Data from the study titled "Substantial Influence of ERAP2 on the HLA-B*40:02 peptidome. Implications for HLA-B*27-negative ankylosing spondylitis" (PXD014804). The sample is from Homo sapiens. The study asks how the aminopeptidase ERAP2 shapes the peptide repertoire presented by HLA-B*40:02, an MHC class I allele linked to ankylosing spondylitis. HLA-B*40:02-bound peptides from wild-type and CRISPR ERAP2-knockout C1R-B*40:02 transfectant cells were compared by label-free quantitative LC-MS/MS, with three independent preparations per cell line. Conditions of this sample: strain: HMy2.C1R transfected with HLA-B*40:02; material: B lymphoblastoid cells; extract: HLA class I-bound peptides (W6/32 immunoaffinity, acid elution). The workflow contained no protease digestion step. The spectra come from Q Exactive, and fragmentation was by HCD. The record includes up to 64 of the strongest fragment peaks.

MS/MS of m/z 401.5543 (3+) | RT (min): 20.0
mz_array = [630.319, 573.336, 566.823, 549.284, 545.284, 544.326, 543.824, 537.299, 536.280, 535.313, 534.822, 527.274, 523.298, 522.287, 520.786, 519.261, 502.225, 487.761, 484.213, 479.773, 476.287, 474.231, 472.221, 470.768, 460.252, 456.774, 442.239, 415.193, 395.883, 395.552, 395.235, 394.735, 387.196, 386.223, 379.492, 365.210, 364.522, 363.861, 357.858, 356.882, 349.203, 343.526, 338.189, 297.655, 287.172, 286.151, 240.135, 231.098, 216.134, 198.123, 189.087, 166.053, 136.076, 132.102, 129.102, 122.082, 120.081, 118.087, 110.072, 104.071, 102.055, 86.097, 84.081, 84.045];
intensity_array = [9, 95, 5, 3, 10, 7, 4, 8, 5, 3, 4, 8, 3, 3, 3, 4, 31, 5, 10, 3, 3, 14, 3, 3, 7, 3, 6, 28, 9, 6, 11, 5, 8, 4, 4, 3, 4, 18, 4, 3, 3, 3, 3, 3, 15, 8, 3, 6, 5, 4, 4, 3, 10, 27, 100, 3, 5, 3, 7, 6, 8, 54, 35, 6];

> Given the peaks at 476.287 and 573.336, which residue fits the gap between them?
Spacing 97.049 -> proline (P), residue mass 97.053.

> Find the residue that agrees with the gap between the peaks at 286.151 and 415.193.
The step is 129.042; glutamate (E) has residue mass 129.043 and matches it.

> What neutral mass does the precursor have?
1201.641 Da, i.e. (m/z − 1.00728) × 3.

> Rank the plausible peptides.
  REESKPRTSL - almost certain

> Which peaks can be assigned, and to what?
132.102 is y1; 476.287 is y4; 573.336 is y5; 287.172 is y5++; 394.735 is y7++; 286.151 is b2; 415.193 is b3; 502.225 is b4; 630.319 is b5; 442.239 is b7++; 536.280 is b9++; 386.223 is y7-NH3++; 484.213 is b4-H2O; 527.274 is b9-H2O++; 387.196 is a3; 474.231 is a4; 395.552 is precursor-H2O+++; 395.883 is precursor-NH3+++; 189.087 is int TS; 198.123 is int SK-H2O; 216.134 is int SK; 84.045 is Imm-E-H2O; 84.081 is Imm-K-NH3; 86.097 is Imm-L/I; 102.055 is Imm-E

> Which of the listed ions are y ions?
y1, y4, y5 and y7.